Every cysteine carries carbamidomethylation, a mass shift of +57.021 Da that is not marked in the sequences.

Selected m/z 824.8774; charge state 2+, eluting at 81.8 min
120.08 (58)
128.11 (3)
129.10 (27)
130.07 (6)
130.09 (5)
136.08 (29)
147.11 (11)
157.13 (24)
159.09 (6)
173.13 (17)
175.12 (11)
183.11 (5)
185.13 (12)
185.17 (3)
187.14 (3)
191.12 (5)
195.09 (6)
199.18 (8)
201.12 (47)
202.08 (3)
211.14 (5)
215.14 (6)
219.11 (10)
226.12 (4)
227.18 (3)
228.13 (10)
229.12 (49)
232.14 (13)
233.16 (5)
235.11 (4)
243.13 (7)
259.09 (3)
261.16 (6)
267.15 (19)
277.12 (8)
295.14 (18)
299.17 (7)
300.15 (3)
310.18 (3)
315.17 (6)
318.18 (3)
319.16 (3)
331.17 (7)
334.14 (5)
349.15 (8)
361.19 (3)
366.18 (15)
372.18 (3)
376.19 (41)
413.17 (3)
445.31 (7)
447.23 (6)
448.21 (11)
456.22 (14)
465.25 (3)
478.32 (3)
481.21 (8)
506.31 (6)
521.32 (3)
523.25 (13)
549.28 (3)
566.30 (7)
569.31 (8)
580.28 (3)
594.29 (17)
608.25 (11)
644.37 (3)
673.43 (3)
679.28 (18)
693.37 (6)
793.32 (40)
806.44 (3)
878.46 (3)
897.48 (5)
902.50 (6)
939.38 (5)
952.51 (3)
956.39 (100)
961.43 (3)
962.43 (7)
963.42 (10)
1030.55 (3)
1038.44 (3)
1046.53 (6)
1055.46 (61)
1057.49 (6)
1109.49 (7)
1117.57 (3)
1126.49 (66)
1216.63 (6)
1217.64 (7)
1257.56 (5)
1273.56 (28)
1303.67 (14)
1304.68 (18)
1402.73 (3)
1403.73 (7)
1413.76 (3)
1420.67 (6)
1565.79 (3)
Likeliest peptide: DIFFAVYNACSEGR [99%]
Elemental formula: C73H105N19O23S | Calculated mass: 1647.7351 Da | Precursor error: +3.1 ppm | Intensity explained: 62% | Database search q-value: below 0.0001 | Source protein: Putative odorant binding protein 24 (OBP24, G8B1M9) | Residues: 102-115 | Species: Nasonia vitripennis | Measured neutral mass: 1647.740 Da | Stretches of unproven order: D1-I2, S11-E12
Ions assigned: 120.08 (immonium F), 136.08 (immonium Y), 175.12 (y1), 191.12 (internal FA-CO), 201.12 (a2), 219.11 (internal FA), 229.12 (b2), 232.14 (y2), 233.16 (internal IF-CO), 261.16 (internal IF), 267.15 (internal FF-CO), 295.14 (internal FF), 318.18 (internal FAV), 349.15 (internal YNA), 366.18 (internal FFA), 376.19 (b3), 448.21 (y4), 523.25 (b4), 566.30 (a5), 594.29 (b5), 608.25 (y5), 679.28 (y6), 693.37 (b6), 793.32 (y7), 956.39 (y8), 1038.44 (y9-NH3), 1055.46 (y9), 1126.49 (y10), 1273.56 (y11)

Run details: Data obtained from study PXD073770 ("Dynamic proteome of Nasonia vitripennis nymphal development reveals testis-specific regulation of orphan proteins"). Organism(s): Nasonia vitripennis. The protease here was trypsin. MS/MS acquired on Q Exactive HF.